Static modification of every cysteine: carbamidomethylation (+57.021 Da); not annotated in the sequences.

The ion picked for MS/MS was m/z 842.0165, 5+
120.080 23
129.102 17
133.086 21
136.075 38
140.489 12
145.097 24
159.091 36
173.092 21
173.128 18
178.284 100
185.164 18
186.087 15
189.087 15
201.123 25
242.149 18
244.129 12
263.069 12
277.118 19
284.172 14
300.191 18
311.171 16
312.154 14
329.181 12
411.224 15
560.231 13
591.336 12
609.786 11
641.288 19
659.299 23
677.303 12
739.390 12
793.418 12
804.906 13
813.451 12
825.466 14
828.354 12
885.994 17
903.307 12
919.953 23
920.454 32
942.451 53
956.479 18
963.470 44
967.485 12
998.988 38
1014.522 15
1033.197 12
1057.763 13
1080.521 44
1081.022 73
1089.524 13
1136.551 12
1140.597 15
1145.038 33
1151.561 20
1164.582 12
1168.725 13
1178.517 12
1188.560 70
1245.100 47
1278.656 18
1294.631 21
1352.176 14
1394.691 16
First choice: TASSGSSVWEGQLQSLVLSEYASTEMSLHALYMHQLHK (90%)
Modified residues: none | Calculated mass: 4205.0198 Da | Precursor mass error: +6.3 ppm | Matched intensity: 60% | Source protein: Autophagy-related protein 9A (ATG9A, Q7Z3C6) | Neutral mass: 4205.046 Da
Identified fragments:
mz,ion
1081.022,y18 2+ M+1
1188.560,y20 2+
1245.100,y21 2+
1080.521,y18 2+
963.470,y16 2+
136.075,imm(Y)
998.988,y17 2+
159.091,imm(W)
1145.038,y19 2+
920.454,y15 2+ M+1
201.123,internal-SL
145.097,a2
919.953,y15 2+
659.299,b8-H2O
1294.631,y22 2+
173.092,b2
300.191,internal-SLV
956.479,y7
173.128,internal-SL-CO
242.149,internal-QL
129.102,y1-H2O
1394.691,y24 2+
311.171,internal-LQS-H2O
1140.597,y9
186.087,internal-GQ
189.087,internal-ST
284.172,y2
560.231,b7-H2O
804.906,y13 2+
677.303,b8
329.181,internal-LQS
739.390,y12 2+
793.418,y6

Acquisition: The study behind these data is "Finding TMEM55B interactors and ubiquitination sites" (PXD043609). The sample was obtained from Homo sapiens. Experimental condition: strain: U2OS; material: cells; genotype: overexpression of TMEM55B-GFP; extract: GFP immunoprecipitation, gel bands. Peptides were generated by digestion with trypsin. Note that the data were acquired on Orbitrap Fusion Lumos with HCD fragmentation.